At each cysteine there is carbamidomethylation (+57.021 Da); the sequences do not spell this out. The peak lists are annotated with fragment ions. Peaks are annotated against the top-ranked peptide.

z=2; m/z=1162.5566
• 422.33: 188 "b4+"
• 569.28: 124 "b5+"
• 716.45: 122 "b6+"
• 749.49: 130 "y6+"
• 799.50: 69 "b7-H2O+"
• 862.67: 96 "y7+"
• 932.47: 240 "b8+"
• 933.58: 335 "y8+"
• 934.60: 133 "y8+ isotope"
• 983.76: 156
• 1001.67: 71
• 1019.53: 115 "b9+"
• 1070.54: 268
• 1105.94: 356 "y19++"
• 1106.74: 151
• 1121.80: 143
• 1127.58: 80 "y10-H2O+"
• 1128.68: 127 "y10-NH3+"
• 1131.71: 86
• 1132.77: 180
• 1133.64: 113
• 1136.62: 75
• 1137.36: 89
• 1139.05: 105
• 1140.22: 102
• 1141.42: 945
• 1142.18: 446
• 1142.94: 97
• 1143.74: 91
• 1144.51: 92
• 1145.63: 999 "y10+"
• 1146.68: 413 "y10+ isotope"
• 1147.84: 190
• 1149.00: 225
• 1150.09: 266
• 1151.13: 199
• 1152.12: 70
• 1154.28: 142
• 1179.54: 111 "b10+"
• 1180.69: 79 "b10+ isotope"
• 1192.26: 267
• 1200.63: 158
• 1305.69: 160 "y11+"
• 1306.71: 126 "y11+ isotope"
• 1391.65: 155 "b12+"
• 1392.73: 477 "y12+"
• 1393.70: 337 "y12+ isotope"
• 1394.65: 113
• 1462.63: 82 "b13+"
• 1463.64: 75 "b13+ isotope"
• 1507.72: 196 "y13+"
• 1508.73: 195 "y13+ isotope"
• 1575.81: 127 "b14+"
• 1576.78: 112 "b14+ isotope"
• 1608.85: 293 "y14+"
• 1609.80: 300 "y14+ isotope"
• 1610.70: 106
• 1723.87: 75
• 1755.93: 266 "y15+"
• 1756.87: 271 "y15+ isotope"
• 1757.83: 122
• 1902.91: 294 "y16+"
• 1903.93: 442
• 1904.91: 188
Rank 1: [+43.0058]-AAHVFFTDSCPDALFNELVK, 0.75; something else, 0.25

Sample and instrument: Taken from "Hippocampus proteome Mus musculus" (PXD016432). The sample was prepared from Mus musculus. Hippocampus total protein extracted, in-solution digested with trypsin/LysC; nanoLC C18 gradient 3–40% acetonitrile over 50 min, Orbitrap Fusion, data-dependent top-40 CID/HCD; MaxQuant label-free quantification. Protease for the digest: trypsin. The instrument in this experiment was Orbitrap Fusion ETD; ions were fragmented by CID. Fragment m/z values are accurate only to about 0.5.